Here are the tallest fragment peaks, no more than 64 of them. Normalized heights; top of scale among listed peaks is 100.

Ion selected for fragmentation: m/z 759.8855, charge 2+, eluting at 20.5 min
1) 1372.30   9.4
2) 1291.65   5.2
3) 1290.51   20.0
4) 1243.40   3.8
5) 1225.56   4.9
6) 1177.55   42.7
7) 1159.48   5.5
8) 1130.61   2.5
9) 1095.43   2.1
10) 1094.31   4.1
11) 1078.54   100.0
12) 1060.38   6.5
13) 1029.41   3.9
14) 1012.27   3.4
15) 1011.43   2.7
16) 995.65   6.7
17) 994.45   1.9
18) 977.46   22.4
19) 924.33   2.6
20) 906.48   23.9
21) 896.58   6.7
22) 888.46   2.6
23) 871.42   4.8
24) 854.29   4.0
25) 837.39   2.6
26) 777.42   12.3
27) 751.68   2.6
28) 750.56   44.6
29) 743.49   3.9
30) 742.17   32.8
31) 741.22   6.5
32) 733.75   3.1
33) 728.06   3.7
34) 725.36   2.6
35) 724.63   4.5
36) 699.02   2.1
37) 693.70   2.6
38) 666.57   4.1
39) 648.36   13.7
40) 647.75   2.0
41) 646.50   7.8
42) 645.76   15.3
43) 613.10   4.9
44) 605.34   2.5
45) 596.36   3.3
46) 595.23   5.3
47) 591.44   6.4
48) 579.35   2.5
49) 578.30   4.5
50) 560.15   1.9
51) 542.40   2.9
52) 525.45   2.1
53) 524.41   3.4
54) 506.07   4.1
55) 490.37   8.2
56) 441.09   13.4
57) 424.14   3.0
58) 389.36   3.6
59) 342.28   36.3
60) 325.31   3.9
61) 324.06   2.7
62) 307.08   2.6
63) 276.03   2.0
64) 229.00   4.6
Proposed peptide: NNLVTAEEGTTLEK
Confidence in the match: secure, 99%
Formula: C63H107N17O26
Theoretical neutral mass: 1517.7573 Da
Bond coverage: 11 of 13
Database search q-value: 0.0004
From protein: Inosine-5'-monophosphate dehydrogenase (guaB, A0A5D0WJG9)
Position in protein: 155-168
Organism: Acetobacterium wieringae
Residues whose order the peaks leave open: E13-K14
Fragment assignments: 1078.54 -> y10, 750.56 -> parent-H2O 2+, 1177.55 -> y11, 342.28 -> b3, 742.17 -> b7, 906.48 -> y8, 977.46 -> y9, 1290.51 -> y12, 645.76 -> y12 2+, 648.36 -> y6, 441.09 -> b4, 777.42 -> y7, 490.37 -> y4, 1060.38 -> y10-H2O, 591.44 -> y5, 1159.48 -> y11-H2O, 595.23 -> b6-H2O, 1291.65 -> y12 13C, 1225.56 -> b12-H2O, 871.42 -> b8, 229.00 -> b2, 854.29 -> b8-NH3, 1029.41 -> b10, 325.31 -> b3-NH3, 524.41 -> b5-H2O, 424.14 -> b4-NH3, 542.40 -> b5, 324.06 -> b3-H2O, 1011.43 -> b10-H2O, 888.46 -> y8-H2O, 725.36 -> b7-NH3, 1130.61 -> b11, 276.03 -> y2

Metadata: Organisms in this study: Acetobacterium wieringae and Anaerotignum neopropionicum DSM 3847. Experimental condition: strain: Acetobacterium wieringae strain JM + Anaerotignum neopropionicum DSM 3847; material: cell pellet; treatment: carbon monoxide with 20 mM acetate; medium: basal medium with 1 mM formate, 0.1 g/L yeast extract, 20 mM acetate, CO/N2/CO2 (50:30:20) headspace; time: day 4; extract: SDS lysate, in-gel trypsin digest; fraction: gel slice 2. Digested with trypsin. Peptides were fragmented with CID and the spectra were recorded on LTQ Orbitrap. Fragment m/z values are accurate only to about 0.5.